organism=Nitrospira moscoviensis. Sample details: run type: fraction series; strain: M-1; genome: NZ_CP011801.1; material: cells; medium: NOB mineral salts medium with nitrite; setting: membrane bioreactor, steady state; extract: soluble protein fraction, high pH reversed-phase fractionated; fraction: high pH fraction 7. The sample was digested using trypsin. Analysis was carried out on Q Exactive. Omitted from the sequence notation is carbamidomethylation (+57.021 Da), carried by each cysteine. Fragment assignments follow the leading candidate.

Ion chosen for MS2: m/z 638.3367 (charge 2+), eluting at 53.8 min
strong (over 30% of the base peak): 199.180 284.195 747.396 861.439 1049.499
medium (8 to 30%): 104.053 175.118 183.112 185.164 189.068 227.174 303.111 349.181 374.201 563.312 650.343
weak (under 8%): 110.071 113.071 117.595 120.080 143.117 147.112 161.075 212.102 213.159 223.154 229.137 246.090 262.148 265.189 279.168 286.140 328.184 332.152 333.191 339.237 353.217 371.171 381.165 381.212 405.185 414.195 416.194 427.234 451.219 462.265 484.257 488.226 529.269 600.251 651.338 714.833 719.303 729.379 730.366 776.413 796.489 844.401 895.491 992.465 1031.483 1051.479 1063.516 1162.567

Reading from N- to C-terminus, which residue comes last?
Residue: arginine (R).

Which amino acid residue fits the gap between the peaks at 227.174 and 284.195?
The gap amounts to 57.021; the matching residue is glycine (G) at residue mass 57.021.

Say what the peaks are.
y1 +R (175.12); y2 +S (262.15); y3 +S (349.18); y4 +L (462.27); y5 +T (563.31); y6 +S (650.34); y7 +P (747.40); y7 2+ (374.20); y8 +N (861.44); y10 +GM (1049.50); b2 +LL (227.17); b3 +G (284.20); y3-NH3 (332.15); y7-H2O (729.38); y7-NH3 (730.37); y9-NH3 2+ (488.23); y10-H2O (1031.48); a2 (199.18); GM-CO internal (161.08); GM internal (189.07); NP internal (212.10); MN internal (246.09); PST internal (286.14); GMN internal (303.11); LGMN internal (416.19); imm(M) (104.05)

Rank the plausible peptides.
LLGMNPSTLSSR
Conf.: firm
Lower-ranked matches: -

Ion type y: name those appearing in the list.
y1, y2, y3, y4, y5, y6, y7, y8 and y10.

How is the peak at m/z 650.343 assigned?
m/z 650.343, ion y6, the last 6 residues (STLSSR), charge 1+.

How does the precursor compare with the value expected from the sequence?
Calculated m/z: 638.3399; error: -5.0 ppm.

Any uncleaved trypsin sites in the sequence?
No missed cleavages.